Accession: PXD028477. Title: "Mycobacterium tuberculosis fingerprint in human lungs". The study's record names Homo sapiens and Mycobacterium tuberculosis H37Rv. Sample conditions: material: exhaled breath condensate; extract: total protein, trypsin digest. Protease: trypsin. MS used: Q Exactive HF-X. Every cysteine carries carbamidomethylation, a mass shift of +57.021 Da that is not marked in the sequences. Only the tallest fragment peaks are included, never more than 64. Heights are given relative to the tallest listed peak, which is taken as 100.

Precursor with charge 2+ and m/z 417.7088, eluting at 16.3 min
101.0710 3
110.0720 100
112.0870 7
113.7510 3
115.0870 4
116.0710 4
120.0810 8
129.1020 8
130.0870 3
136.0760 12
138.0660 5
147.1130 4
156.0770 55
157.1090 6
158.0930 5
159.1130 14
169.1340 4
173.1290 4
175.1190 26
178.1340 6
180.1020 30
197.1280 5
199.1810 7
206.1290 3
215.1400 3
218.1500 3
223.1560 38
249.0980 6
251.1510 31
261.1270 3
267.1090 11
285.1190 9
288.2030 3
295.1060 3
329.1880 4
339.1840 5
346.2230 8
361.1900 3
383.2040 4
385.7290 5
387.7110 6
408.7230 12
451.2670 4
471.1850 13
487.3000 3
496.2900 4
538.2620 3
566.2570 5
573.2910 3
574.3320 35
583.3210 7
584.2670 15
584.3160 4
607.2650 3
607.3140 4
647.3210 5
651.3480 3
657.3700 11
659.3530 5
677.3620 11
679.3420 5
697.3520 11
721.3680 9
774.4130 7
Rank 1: HLLGEEH
Estimated probability: 99%
Other candidates: none close
Elemental formula: C36H55N11O12 | Calculated monoisotopic mass: 833.4032 Da | Precursor mass error: -0.1 ppm | Intensity explained: 47% | Bond coverage: 5 of 6 | Protein: Putative aminoglycoside phosphotransferase (Rv3168, P9WI99) | Observed mass: 833.403 Da | Order not shown by the fragments: G4-E5
Fragment matches: imm. H at 110.0720, y_1+ at 156.0770, a_2+ at 223.1560, b_2+ at 251.1510, y_5+ at 584.2670, y_4+ at 471.1850, y_2-H2O+ at 267.1090, y_6+ at 697.3520, y_2+ at 285.1190, b_3-H2O+ at 346.2230, y_1-H2O+ at 138.0660, y_5-H2O+ at 566.2570, b_6+ at 679.3420, a_6+ at 651.3480